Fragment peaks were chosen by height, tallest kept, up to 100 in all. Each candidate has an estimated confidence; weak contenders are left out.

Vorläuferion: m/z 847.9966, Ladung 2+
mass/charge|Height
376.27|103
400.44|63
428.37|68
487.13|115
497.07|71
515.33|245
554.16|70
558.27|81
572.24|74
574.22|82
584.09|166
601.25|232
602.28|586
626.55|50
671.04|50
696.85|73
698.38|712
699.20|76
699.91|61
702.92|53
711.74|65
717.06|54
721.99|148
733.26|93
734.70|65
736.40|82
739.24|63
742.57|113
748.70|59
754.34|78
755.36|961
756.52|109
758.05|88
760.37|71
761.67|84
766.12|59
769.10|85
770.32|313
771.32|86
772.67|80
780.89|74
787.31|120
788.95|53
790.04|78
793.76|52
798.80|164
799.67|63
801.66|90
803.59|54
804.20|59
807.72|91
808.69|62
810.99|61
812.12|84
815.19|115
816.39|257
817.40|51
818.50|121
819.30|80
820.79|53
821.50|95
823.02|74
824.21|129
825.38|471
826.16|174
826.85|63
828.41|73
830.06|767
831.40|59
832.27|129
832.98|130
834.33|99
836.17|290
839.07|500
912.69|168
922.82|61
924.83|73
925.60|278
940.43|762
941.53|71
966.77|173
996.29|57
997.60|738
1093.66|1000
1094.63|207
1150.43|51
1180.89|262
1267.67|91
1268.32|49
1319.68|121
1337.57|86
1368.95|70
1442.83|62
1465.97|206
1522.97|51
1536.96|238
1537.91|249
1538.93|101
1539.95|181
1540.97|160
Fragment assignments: 376.27 [y1], 601.25 [y3], 698.38 [y4], 755.36 [y5], 925.60 [y6], 1093.66 [y8], 1180.89 [y9], 1267.67 [y10], 428.37 [b2], 515.33 [b3], 602.28 [b4], 770.32 [b6], 940.43 [b7], 997.60 [b8], 1319.68 [b11], 400.44 [a2], 574.22 [a4], 487.13 [a3 or y2-NH3], 839.07 [parent-H2O++], 756.52 [y5 iso1], 771.32 [b6 iso1], 941.53 [b7 iso1]
Best hit: (tmt)-PTSSPAK(ac)GPPQK(tmt)
Estimated confidence: near certain
Alternative assignments: none close
Mods: a TMT 6/10/11-plex tag on the N-terminus, acetylation on K7 and a TMT 6/10/11-plex tag on K12
Chemical formula: C70[13C]8H129N17[15N]2O22
Calculated mass: 1693.9769 Da
Precursor error: +1.1 ppm
Share of listed intensity explained: 46%
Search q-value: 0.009
Taxon: Homo sapiens
Precursor neutral mass: 1693.979 Da

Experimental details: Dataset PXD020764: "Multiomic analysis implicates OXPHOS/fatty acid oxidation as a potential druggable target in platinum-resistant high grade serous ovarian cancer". This sample is of Homo sapiens origin. The sample: material: cells; health: high grade serous ovarian cancer; extract: acetyl-lysine peptide enrichment (acetylome); multiplexed conditions: cell line pairs (platinum-sensitive and resistant), carboplatin 8 h, 24 h or vehicle, plus bridge channel. Proteolysis was carried out with trypsin. Fragmentation: CID; instrument: Orbitrap Fusion. Fragments were measured at unit resolution, so match them within 0.5 m/z.